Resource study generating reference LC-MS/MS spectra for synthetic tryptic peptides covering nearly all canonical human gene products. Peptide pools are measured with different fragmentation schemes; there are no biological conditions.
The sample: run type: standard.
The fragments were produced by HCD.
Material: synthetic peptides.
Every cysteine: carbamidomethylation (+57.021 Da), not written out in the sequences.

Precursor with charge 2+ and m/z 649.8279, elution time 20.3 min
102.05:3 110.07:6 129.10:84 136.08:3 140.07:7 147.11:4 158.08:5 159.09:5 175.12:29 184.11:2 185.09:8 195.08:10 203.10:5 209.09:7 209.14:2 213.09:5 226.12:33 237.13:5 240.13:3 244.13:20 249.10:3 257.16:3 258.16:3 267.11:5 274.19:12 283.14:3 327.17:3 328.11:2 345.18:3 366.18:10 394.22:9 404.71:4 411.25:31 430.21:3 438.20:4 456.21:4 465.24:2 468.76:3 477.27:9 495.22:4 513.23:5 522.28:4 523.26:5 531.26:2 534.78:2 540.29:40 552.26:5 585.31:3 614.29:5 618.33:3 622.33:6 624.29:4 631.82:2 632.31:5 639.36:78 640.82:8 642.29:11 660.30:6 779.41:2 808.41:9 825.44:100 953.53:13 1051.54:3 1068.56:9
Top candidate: ETDKWVEHVR (very high, 99%)
Molecular formula: C57H87N17O18
Calculated mass: 1297.6415 Da
Mass error: -0.2 ppm
Intensity explained: 71%
Bond coverage: 9 of 9
Order taken from the database: none
Peaks accounted for:
102.05 3 a1
110.07 6 imm(H)
129.10 84 n/a
136.08 3 n/a
140.07 7 n/a
147.11 4 n/a
158.08 5 n/a
159.09 5 imm(W)
175.12 29 y1
184.11 2 n/a
185.09 8 n/a
195.08 10 n/a
203.10 5 a2
209.09 7 n/a
209.14 2 internal HV-28
213.09 5 b2-18
226.12 33 n/a
237.13 5 internal HV
240.13 3 n/a
244.13 20 internal DK
249.10 3 internal EH-18
257.16 3 y2-17
258.16 3 n/a
267.11 5 internal EH
274.19 12 y2
283.14 3 n/a
327.17 3 internal TDK-18
328.11 2 b3-18
345.18 3 internal TDK
366.18 10 internal VEH
394.22 9 y3-17
404.71 4 y6-17^2
411.25 31 y3
430.21 3 internal DKW
438.20 4 n/a
456.21 4 b4-18
465.24 2 internal VEHV
468.76 3 y7-17^2
477.27 9 y7^2
495.22 4 n/a
513.23 5 n/a
522.28 4 y4-18
523.26 5 y4-17
531.26 2 internal TDKW
534.78 2 y8^2
540.29 40 y4
552.26 5 internal WVEH
585.31 3 y9^2
614.29 5 n/a
618.33 3 n/a
622.33 6 y5-17
624.29 4 n/a
631.82 2 n/a
632.31 5 a5
639.36 78 y5
640.82 8 precursor-18^2
642.29 11 b5-18
660.30 6 b5
779.41 2 n/a
808.41 9 y6-17
825.44 100 y6
953.53 13 y7
1051.54 3 y8-17
1068.56 9 y8